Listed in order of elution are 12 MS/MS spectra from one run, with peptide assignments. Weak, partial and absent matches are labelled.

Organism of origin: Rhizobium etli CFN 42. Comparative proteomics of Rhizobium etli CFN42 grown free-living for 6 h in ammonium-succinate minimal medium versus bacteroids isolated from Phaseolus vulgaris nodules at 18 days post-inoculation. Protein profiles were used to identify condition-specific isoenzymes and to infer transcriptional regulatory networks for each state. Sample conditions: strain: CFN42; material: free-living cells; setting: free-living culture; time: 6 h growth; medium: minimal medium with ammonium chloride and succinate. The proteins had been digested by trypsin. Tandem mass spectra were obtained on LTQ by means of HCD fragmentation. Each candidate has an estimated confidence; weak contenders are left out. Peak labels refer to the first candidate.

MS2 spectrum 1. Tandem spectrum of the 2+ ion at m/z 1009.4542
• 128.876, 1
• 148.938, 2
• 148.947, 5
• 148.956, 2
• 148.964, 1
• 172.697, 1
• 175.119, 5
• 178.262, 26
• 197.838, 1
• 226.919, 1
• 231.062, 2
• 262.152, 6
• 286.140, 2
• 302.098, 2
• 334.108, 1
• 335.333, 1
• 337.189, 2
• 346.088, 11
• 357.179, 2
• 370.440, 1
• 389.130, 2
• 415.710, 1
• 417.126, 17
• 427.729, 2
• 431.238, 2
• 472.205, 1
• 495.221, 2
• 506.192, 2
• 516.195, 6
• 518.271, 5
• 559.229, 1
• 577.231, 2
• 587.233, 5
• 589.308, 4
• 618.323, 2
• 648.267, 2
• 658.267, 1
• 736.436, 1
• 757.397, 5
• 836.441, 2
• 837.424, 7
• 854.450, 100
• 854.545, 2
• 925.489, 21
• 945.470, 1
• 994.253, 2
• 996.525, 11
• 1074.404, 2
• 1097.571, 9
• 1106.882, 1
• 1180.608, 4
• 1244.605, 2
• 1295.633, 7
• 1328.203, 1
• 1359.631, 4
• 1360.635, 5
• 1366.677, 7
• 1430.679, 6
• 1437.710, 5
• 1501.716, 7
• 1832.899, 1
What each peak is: 175.119 y1 | 431.238 y3 | 518.271 y4 | 589.308 y5 | 757.397 y7 | 854.450 y8 | 925.489 y9 | 996.525 y10 | 1097.571 y11 | 1244.605 y12 | 1359.631 y13 | 1430.679 y14 | 1501.716 y15 | 231.062 b2 | 346.088 b3 | 417.126 b4 | 516.195 b5 | 587.233 b6 | 658.267 b7 | 836.441 y8-H2O | 837.424 y8-NH3 | 1180.608 y12-CH4SO | 1295.633 y13-CH4SO | 1366.677 y14-CH4SO | 1437.710 y15-CH4SO | 1074.404 b11-H2O | 389.130 a4 | 286.140 internal-DAV | 302.098 internal-DDA | 334.108 internal-ADM(+15.99) | 337.189 internal-AAPP | 357.179 internal-DAVA | 1360.635 y13 iso1
ID: DDDAVAADM(+15.99)TAAPPAASQQR with an M+1 precursor
Confidence: 99%
Modified residues: oxidation on M9
Molecular formula: C80H129N25O34S
Monoisotopic mass: 2015.8854 Da
Explained intensity: 79%
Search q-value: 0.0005
Measured neutral mass: 2016.894 Da (M+1 peak)

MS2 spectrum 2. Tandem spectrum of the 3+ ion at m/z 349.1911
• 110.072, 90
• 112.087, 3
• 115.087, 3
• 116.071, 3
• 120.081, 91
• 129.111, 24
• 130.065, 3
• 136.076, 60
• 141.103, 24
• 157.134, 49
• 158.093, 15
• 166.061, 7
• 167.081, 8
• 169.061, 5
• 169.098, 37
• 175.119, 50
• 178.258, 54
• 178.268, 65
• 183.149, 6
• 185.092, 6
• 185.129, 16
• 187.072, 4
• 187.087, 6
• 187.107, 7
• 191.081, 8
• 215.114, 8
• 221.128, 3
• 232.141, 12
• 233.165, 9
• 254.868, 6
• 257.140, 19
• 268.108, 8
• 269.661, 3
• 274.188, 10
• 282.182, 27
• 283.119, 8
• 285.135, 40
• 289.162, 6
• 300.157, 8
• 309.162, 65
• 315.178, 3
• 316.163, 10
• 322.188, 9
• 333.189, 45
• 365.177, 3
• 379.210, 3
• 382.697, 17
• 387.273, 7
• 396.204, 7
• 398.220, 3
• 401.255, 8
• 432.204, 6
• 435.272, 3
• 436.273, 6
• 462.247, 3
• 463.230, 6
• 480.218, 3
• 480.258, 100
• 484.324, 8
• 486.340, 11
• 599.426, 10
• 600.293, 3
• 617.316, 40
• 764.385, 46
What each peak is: 175.119 y1 | 232.141 y2 | 333.189 y3 | 480.258 y4 | 617.316 y5 | 309.162 y5 2+ | 764.385 y6 | 382.697 y6 2+ | 169.098 b2 | 282.182 b3 | 158.093 y1-NH3 | 215.114 y2-NH3 | 315.178 y3-H2O | 316.163 y3-NH3 | 462.247 y4-H2O | 463.230 y4-NH3 | 600.293 y5-NH3 | 300.157 y5-H2O 2+ | 141.103 a2 | 157.134 internal-AI-CO | 185.129 internal-AI | 257.140 internal-FH-CO | 285.135 internal-FH | 398.220 internal-IFH | 432.204 internal-FHF | 110.072 imm. H | 112.087 imm. R-NH3 | 120.081 imm. F
ID: PAIFHFTGR
Confidence: 99%
Modified residues: none
Molecular formula: C50H72N14O11
Monoisotopic mass: 1044.5505 Da
Mass error: +0.9 ppm
Explained intensity: 68%
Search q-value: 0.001
Measured neutral mass: 1044.551 Da

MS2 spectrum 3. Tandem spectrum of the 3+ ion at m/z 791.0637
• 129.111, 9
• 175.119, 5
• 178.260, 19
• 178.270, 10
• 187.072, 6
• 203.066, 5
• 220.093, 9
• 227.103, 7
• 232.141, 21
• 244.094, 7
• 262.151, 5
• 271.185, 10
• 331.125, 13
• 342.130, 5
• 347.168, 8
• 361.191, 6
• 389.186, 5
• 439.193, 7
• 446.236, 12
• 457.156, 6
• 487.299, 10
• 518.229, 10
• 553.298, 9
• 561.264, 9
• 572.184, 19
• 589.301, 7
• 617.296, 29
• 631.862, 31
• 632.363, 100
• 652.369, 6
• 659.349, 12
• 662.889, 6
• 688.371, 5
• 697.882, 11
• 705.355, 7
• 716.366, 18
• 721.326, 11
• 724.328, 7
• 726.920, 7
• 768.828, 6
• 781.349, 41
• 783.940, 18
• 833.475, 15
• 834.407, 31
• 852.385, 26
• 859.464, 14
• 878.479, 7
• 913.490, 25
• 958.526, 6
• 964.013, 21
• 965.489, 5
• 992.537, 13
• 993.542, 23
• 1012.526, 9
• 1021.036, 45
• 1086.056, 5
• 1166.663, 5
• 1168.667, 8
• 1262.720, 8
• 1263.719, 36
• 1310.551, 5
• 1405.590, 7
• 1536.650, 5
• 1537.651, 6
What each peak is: 175.119 y1 | 487.299 y4 | 659.349 y6 | 859.464 y8 | 958.526 y9 | 1168.667 y11 | 662.889 y12 2+ | 726.920 y13 2+ | 783.940 y14 2+ | 833.475 y15 2+ | 913.490 y16 2+ | 964.013 y17 2+ | 1021.036 y18 2+ | 203.066 b2 | 331.125 b3 | 1012.526 y18-NH3 2+
ID: SN(+0.98)QNTC(+57.02)VNQRPLVTVGDVVNR
Confidence: 95%
Modified residues: deamidation on N2 and carbamidomethylation on C6
Molecular formula: C96H163N33O35S
Monoisotopic mass: 2370.1710 Da
Mass error: -0.7 ppm
Explained intensity: 25%
Measured neutral mass: 2370.169 Da

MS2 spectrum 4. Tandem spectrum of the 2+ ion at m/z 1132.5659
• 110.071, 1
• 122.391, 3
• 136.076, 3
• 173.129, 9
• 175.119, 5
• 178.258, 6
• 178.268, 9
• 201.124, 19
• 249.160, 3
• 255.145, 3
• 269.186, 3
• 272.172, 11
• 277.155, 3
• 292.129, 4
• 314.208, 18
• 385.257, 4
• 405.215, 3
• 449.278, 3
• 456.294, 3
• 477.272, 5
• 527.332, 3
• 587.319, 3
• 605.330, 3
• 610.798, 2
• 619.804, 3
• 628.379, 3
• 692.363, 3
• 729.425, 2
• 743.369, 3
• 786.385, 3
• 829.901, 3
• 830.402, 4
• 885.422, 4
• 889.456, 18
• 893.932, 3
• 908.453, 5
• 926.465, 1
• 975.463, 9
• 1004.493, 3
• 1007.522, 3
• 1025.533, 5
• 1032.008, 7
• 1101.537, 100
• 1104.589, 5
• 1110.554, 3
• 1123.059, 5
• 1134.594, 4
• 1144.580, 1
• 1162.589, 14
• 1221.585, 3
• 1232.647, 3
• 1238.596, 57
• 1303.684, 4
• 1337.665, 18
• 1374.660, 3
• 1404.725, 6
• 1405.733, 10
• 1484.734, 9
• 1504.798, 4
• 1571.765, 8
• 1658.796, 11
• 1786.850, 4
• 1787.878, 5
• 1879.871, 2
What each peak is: 175.119 y1 | 272.172 y2 | 385.257 y3 | 456.294 y4 | 527.332 y5 | 628.379 y6 | 729.425 y7 | 889.456 y8 | 1004.493 y9 | 1101.537 y10 | 1238.596 y11 | 619.804 y11 2+ | 1337.665 y12 | 1484.734 y13 | 1571.765 y14 | 786.385 y14 2+ | 1658.796 y15 | 829.901 y15 2+ | 1786.850 y16 | 893.932 y16 2+ | 975.463 y17 2+ | 1032.008 y18 2+ | 201.124 b2 | 314.208 b3 | 477.272 b4 | 605.330 b5 | 692.363 b6 | 926.465 b8 | 1025.533 b9 | 1162.589 b10 | 1374.660 b12 | 255.145 y2-NH3 | 610.798 y11-H2O 2+ | 885.422 y16-NH3 2+ | 587.319 b5-H2O | 908.453 b8-H2O | 1007.522 b9-H2O | 1144.580 b10-H2O | 173.129 a2 | 449.278 a4 | 1134.594 a10 | 1123.059 parent-H2O 2+ | 249.160 internal-IY-CO | 277.155 internal-IY | 292.129 internal-YQ | 405.215 internal-IYQ | 110.071 imm. H | 136.076 imm. Y | 830.402 y15 2+ iso1
ID: TVIYQSSFVHPDC(+57.02)TTAALPR with an M+1 precursor
Confidence: 99%
Modified residues: carbamidomethylation on C13
Molecular formula: C100H155N27O31S
Monoisotopic mass: 2262.1103 Da
Explained intensity: 86%
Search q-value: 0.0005
Measured neutral mass: 2263.117 Da (M+1 peak)

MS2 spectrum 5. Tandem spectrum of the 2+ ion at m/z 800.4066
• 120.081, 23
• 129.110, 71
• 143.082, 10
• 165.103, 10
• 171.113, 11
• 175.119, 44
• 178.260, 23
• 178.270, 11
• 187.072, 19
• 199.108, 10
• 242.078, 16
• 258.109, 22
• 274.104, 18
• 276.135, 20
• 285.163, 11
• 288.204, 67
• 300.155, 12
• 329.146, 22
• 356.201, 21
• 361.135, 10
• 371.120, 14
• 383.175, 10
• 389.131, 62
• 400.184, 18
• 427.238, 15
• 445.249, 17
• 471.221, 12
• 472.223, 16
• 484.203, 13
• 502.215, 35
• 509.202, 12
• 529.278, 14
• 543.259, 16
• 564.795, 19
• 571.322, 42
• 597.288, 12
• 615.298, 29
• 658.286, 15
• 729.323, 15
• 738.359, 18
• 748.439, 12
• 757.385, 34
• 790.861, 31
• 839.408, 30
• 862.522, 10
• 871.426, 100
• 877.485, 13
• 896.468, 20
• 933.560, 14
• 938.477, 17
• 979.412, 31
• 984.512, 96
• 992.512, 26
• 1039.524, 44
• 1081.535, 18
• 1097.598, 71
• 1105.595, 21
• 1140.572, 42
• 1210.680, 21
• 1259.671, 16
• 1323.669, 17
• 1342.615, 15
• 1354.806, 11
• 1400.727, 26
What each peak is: 175.119 y1 | 288.204 y2 | 571.322 y5 | 757.385 y7 | 871.426 y8 | 984.512 y9 | 1097.598 y10 | 1210.680 y11 | 389.131 b4 | 502.215 b5 | 615.298 b6 | 242.078 b3-H2O | 371.120 b4-H2O | 484.203 b5-H2O | 597.288 b6-H2O | 361.135 a4 | 187.072 internal-GE | 274.104 internal-SGE | 300.155 internal-GEI
ID: DSGEILINGEPADIR with an M+1 precursor
Confidence: 99%
Modified residues: none
Molecular formula: C67H111N19O26
Monoisotopic mass: 1597.7948 Da
Explained intensity: 45%
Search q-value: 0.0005
Measured neutral mass: 1598.799 Da (M+1 peak)

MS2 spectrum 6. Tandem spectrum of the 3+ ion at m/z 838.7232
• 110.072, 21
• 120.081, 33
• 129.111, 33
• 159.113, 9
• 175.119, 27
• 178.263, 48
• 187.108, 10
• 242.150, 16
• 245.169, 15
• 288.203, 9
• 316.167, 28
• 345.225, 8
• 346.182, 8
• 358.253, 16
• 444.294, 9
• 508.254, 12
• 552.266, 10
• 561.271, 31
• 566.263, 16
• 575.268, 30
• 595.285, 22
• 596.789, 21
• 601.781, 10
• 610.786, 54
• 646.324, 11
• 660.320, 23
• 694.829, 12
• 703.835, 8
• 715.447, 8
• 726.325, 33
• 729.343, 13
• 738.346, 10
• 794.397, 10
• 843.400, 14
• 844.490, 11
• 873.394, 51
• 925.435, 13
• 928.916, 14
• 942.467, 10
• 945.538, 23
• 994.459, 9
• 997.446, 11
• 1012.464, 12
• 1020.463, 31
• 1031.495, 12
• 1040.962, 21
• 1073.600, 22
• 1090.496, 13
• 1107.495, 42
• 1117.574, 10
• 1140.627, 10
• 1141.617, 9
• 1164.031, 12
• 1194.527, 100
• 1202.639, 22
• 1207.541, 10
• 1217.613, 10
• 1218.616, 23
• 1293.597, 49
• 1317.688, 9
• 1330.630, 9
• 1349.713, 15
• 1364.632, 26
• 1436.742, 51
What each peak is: 175.119 y1 | 508.254 y4 | 595.285 y5 | 726.325 y6 | 873.394 y7 | 1020.463 y8 | 1107.495 y9 | 1194.527 y10 | 1293.597 y11 | 1364.632 y12 | 928.916 y16 2+ | 997.446 y17 2+ | 1040.962 y18 2+ | 1090.496 y19 2+ | 1164.031 y20 2+ | 1207.541 y21 2+ | 187.108 b2 | 794.397 b7 | 925.435 b8 | 1012.464 b9 | 575.268 b10 2+ | 610.786 b11 2+ | 660.320 b12 2+ | 703.835 b13 2+ | 316.167 b3-H2O | 994.459 b9-H2O | 566.263 b10-H2O 2+ | 601.781 b11-H2O 2+ | 694.829 b13-H2O 2+ | 738.346 b14-H2O 2+ | 159.113 a2 | 110.072 imm. H | 120.081 imm. F
ID: VSFVSHHMSHAVSSFFMSGFER with an M+1 precursor
Confidence: 99%
Modified residues: none
Molecular formula: C113H161N31O31S2
Monoisotopic mass: 2512.1416 Da
Explained intensity: 60%
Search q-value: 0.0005
Measured neutral mass: 2513.148 Da (M+1 peak)

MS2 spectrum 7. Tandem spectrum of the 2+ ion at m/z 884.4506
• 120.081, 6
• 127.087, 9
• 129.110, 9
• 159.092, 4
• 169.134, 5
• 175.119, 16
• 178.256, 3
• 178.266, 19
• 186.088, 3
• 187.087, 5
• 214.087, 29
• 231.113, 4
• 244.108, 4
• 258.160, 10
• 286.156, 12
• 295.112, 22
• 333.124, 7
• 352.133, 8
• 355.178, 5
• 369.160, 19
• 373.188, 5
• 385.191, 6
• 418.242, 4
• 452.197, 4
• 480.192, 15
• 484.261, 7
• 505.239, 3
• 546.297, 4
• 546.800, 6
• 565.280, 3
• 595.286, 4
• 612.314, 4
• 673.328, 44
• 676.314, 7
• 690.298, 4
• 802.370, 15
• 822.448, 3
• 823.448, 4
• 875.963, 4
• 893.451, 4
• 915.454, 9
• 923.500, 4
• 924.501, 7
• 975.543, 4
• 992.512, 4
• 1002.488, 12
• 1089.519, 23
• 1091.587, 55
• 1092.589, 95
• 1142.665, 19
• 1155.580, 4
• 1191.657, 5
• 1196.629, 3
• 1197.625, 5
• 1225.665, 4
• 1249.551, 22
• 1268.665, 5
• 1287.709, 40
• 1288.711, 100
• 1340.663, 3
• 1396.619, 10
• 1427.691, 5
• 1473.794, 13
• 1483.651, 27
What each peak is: 175.119 y1 | 418.242 y4 | 822.448 y8 | 923.500 y9 | 1091.587 y11 | 546.297 y11 2+ | 1287.709 y13 | 295.112 b2 | 352.133 b3 | 480.192 b4 | 676.314 b6 | 231.113 b2-CH4SO | 612.314 b6-CH4SO | 452.197 a4 | 333.124 internal-M(+15.99)GQ | 120.081 imm. F | 546.800 y11 2+ iso1 | 823.448 y8 iso1 | 924.501 y9 iso1 | 1092.589 y11 iso1 | 1288.711 y13 iso1
ID: FM(+15.99)GQPVPATGFSIGVSR with an M+1 precursor
Confidence: 99%
Modified residues: oxidation on M2
Molecular formula: C79H123N21O23S
Monoisotopic mass: 1765.8821 Da
Explained intensity: 50%
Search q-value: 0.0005
Measured neutral mass: 1766.887 Da (M+1 peak)

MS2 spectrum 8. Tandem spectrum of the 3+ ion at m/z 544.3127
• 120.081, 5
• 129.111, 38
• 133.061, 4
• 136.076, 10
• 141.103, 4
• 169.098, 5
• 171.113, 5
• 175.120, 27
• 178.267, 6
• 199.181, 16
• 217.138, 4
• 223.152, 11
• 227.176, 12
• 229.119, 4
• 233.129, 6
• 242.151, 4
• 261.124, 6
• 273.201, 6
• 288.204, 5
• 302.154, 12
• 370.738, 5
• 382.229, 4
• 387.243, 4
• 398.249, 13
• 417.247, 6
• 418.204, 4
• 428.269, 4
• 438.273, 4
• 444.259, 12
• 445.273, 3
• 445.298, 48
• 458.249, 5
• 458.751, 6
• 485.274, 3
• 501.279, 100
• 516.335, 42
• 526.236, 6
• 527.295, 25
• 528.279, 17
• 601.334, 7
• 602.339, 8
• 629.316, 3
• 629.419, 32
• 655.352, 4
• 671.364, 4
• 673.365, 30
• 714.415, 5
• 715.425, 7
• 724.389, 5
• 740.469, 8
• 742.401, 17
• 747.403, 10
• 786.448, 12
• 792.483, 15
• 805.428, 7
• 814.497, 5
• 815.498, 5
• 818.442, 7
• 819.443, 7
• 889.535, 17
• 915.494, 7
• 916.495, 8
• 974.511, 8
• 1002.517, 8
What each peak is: 175.120 y1 | 288.204 y2 | 417.247 y3 | 747.403 y7 | 818.442 y8 | 915.494 y9 | 458.249 y9 2+ | 261.124 b2 | 601.334 b6 | 714.415 b7 | 233.129 a2 | 136.076 imm. Y | 458.751 y9 2+ iso1 | 602.339 b6 iso1 | 715.425 b7 iso1 | 819.443 y8 iso1 | 916.495 y9 iso1
ID: YPAVAVIPAGSSVEIR with an M+2 precursor
Confidence: 75%
Measured neutral mass: 1629.916 Da (M+2 peak)

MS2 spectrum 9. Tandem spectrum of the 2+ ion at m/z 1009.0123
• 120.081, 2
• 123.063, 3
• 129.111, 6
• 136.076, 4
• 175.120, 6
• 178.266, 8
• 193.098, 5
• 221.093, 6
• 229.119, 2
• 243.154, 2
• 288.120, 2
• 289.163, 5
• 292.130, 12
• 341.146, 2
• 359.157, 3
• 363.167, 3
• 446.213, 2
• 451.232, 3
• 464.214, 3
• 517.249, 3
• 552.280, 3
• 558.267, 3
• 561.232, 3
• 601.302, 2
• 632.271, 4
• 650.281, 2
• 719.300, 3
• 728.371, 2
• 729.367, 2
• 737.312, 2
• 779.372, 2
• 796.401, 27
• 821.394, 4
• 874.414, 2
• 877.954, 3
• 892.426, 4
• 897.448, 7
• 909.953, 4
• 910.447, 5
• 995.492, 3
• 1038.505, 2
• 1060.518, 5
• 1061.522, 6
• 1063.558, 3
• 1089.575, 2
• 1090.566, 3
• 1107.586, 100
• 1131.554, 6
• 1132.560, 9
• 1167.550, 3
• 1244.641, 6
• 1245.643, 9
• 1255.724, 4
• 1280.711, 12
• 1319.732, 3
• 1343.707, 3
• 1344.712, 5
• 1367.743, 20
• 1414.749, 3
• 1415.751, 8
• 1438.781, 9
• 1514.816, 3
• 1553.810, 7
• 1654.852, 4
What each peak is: 175.120 y1 | 289.163 y2 | 558.267 y5 | 728.371 y7 | 1060.518 y10 | 1131.554 y11 | 1244.641 y12 | 1343.707 y13 | 1414.749 y14 | 995.492 b11-H2O | 120.081 imm. F | 1061.522 y10 iso1 | 1132.560 y11 iso1 | 1245.643 y12 iso1 | 1344.712 y13 iso1 | 1415.751 y14 iso1
ID: MGEGQVAVIAGFQGLGPDNR with an M+1 precursor
Confidence: 90%
Modified residues: none
Molecular formula: C86H138N26O28S
Monoisotopic mass: 2014.9895 Da
Explained intensity: 20%
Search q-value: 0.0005
Measured neutral mass: 2016.010 Da (M+1 peak)

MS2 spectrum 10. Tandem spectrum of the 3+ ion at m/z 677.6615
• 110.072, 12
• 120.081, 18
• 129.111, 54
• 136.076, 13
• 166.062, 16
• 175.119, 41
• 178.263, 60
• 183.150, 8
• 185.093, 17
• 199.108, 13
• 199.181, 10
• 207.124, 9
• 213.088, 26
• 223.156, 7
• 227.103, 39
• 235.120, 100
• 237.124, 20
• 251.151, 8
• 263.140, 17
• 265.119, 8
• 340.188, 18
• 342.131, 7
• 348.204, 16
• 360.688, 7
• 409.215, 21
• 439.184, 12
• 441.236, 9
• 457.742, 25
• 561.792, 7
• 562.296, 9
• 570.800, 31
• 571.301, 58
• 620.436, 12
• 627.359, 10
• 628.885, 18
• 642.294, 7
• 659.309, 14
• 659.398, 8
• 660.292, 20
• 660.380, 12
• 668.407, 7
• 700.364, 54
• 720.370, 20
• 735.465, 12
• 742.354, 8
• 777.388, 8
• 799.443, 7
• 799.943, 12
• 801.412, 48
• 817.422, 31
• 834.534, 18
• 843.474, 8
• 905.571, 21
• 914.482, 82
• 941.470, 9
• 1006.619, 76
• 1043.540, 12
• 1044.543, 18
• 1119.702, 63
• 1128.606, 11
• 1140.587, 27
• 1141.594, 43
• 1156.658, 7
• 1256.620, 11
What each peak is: 175.119 y1 | 720.370 y6 | 360.688 y6 2+ | 817.422 y7 | 409.215 y7 2+ | 914.482 y8 | 457.742 y8 2+ | 1141.594 y10 | 571.301 y10 2+ | 1256.620 y11 | 265.119 b2 | 562.296 y10-H2O 2+ | 237.124 a2 | 120.081 imm. F | 136.076 imm. Y
ID: TYFASFGDNLPPPGLYDR with an M+1 precursor
Confidence: 90%
Modified residues: none
Molecular formula: C95H132N22O28
Monoisotopic mass: 2028.9581 Da
Explained intensity: 28%
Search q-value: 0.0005
Measured neutral mass: 2029.963 Da (M+1 peak)

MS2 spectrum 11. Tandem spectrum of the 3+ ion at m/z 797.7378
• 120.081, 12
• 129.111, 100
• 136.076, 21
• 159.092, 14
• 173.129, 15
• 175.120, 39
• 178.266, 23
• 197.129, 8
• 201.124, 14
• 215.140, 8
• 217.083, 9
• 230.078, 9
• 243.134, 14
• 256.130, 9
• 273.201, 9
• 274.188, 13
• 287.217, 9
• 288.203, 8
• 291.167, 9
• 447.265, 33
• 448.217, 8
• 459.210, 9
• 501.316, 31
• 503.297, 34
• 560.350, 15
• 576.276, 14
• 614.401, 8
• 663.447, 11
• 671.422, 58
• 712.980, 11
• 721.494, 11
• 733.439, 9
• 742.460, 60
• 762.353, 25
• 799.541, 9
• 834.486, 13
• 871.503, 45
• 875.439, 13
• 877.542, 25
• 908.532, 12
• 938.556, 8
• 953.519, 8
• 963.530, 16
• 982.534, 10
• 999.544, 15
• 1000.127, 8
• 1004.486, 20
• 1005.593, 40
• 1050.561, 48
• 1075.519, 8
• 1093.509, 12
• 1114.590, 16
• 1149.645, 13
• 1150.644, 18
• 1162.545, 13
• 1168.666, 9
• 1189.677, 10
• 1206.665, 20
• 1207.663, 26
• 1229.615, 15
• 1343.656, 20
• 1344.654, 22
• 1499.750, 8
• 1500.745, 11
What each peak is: 175.120 y1 | 448.217 y4 | 576.276 y5 | 762.353 y6 | 875.439 y7 | 1004.486 y8 | 1075.519 y9 | 1162.545 y10 | 159.092 imm. W
ID: AGAIELSM(+15.99)PTLQSAELWQESGR with an M+1 precursor
Confidence: 85%
Modified residues: oxidation on M8
Molecular formula: C102H164N28O36S
Monoisotopic mass: 2389.1584 Da
Explained intensity: 13%
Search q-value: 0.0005
Measured neutral mass: 2390.192 Da (M+1 peak)

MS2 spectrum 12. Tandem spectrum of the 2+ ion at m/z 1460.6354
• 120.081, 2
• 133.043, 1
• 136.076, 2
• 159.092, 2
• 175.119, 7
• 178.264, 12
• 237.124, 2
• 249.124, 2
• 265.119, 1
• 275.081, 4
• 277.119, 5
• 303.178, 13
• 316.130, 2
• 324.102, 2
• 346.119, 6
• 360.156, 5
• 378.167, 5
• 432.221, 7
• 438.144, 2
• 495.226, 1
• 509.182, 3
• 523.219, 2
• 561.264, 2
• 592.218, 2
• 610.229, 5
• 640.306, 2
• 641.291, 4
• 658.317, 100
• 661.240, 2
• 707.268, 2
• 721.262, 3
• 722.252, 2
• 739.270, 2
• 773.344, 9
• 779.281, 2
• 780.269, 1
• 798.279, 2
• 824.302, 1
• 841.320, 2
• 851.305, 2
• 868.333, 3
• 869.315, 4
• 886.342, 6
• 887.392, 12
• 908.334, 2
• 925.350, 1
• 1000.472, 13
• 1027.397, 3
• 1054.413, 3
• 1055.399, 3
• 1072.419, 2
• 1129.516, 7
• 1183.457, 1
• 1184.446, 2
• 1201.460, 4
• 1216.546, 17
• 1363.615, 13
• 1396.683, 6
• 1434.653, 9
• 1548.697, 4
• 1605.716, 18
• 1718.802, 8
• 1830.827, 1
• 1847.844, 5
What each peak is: 175.119 y1 | 303.178 y2 | 432.221 y3 | 561.264 y4 | 658.317 y5 | 773.344 y6 | 887.392 y7 | 1000.472 y8 | 1129.516 y9 | 1216.546 y10 | 1363.615 y11 | 1434.653 y12 | 1548.697 y13 | 1605.716 y14 | 1718.802 y15 | 1847.844 y16 | 277.119 b2 | 378.167 b3 | 886.342 b7 | 1072.419 b8 | 1201.460 b9 | 640.306 y5-H2O | 641.291 y5-NH3 | 1830.827 y16-NH3 | 360.156 b3-H2O | 523.219 b4-H2O | 798.279 b6-NH3 | 868.333 b7-H2O | 869.315 b7-NH3 | 1054.413 b8-H2O | 1055.399 b8-NH3 | 1183.457 b9-H2O | 1184.446 b9-NH3 | 249.124 a2 | 237.124 internal-TY-CO | 265.119 internal-TY | 275.081 internal-C(+57.02)N | 316.130 internal-WE | 324.102 internal-YC(+57.02) | 346.119 internal-C(+57.02)NA | 438.144 internal-YC(+57.02)N | 509.182 internal-YC(+57.02)NA | 120.081 imm. F | 133.043 imm. C(cam) | 136.076 imm. Y | 159.092 imm. W
ID: FETYC(+57.02)NAWELGNAFSELNDPEEQR with an M+1 precursor
Confidence: 99%
Modified residues: carbamidomethylation on C5
Molecular formula: C127H179N33O45S
Monoisotopic mass: 2918.2454 Da
Explained intensity: 87%
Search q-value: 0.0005
Measured neutral mass: 2919.256 Da (M+1 peak)